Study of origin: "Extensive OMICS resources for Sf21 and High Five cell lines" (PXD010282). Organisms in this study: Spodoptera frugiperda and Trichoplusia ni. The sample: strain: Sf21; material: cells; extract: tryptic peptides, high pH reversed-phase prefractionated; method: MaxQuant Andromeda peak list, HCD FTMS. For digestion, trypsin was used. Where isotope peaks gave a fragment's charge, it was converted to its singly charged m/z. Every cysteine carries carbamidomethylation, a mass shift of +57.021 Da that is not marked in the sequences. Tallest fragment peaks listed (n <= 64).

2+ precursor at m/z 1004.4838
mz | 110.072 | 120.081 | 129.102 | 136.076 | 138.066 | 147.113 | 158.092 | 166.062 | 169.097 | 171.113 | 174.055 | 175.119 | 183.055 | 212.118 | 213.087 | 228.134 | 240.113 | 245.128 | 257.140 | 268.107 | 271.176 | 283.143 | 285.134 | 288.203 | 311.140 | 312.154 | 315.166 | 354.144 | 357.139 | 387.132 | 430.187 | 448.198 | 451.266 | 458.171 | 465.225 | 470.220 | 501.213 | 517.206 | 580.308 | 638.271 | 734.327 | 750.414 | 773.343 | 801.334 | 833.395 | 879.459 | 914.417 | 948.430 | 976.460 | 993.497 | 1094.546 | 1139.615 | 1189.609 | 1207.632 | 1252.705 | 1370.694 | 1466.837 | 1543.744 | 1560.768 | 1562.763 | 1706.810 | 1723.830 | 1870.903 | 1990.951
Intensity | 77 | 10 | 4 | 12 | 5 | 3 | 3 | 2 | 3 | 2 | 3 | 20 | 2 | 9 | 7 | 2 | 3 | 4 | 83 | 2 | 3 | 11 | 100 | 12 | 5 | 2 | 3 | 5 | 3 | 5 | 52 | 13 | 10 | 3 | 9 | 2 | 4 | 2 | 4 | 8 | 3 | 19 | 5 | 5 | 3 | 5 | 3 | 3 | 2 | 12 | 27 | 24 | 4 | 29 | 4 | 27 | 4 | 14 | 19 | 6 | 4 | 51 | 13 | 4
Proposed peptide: HFYW(kyn)YLTNEGIEYLR (very likely)
Modified residues: oxidation to kynurenine on W4 | Theoretical neutral mass: 2006.9527 Da | Bond coverage: 13 of 14 | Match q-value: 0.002
Peaks accounted for:
| m/z | ion |
|---|---|
| 175.119 | y_1 |
| 288.203 | y_2 |
| 451.266 | y_3 |
| 580.308 | y_4 |
| 750.414 | y_6 |
| 879.459 | y_7 |
| 993.497 | y_8 |
| 1094.546 | y_9 |
| 1207.632 | y_10 |
| 1370.694 | y_11 |
| 1560.768 | y_12 |
| 1723.830 | y_13 |
| 1870.903 | y_14 |
| 285.134 | b_2 |
| 448.198 | b_3 |
| 638.271 | b_4 |
| 801.334 | b_5 |
| 914.417 | b_6 |
| 158.092 | y_1-NH3 |
| 271.176 | y_2-NH3 |
| 1543.744 | y_12-NH3 |
| 1706.810 | y_13-NH3 |
| 430.187 | b_3-H2O |
| 257.140 | a_2 |
| 773.343 | a_5 |
| 171.113 | int. GI |
| 283.143 | int. FY-CO |
| 311.140 | int. FY |
| 354.144 | int. YW(kyn) |
| 501.213 | int. FYW(kyn) |
| 517.206 | int. YW(kyn)Y |
| 110.072 | immonium H |
| 120.081 | immonium F |
| 136.076 | immonium Y |